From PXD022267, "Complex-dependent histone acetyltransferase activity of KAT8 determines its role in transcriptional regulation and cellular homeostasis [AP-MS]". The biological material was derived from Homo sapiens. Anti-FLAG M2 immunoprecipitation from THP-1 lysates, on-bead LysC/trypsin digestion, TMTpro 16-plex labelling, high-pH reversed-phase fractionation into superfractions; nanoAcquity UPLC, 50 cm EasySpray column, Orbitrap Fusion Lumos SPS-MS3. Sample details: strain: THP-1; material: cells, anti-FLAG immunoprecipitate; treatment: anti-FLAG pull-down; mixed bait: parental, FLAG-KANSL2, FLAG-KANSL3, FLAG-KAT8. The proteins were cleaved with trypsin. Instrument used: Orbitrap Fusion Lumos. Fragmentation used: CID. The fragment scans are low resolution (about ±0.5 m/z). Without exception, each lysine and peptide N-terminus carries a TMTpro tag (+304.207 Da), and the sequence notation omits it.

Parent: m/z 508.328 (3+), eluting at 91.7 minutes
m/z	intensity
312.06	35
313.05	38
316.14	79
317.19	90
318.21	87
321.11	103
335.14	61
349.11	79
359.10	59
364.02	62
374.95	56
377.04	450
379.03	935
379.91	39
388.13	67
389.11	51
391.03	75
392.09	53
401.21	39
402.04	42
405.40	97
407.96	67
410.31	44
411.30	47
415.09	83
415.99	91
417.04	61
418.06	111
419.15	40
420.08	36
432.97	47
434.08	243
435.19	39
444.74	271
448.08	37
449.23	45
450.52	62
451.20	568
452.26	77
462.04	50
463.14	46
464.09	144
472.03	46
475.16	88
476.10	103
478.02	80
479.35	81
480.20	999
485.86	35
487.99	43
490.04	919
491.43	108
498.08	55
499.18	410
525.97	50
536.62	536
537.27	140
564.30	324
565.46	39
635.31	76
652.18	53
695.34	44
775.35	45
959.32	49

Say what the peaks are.
y1 +K = 451.20, y2 +I = 564.30, y3 +A = 635.31, b1 +L = 418.06, b4 +EVE = 775.35, b5 2+ +I = 444.74, b6 2+ +A = 480.20, b7 2+ +I = 536.62, y1-NH3 = 434.08, b4-H2O 2+ = 379.03, b1 iso1 = 419.15, y1-NH3 iso1 = 435.19, y1 iso1 = 452.26, y2 iso1 = 565.46

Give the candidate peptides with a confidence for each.
LEVEIAIK, probability 95%

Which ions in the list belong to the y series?
y1, y2 and y3.

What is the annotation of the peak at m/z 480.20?
The peak at m/z 480.20 is the ion b6 2+, which here means the first 6 residues (LEVEIA), charge 2+.

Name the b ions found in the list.
b1, b4, b5, b6 and b7.

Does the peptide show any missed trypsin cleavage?
Count: 0.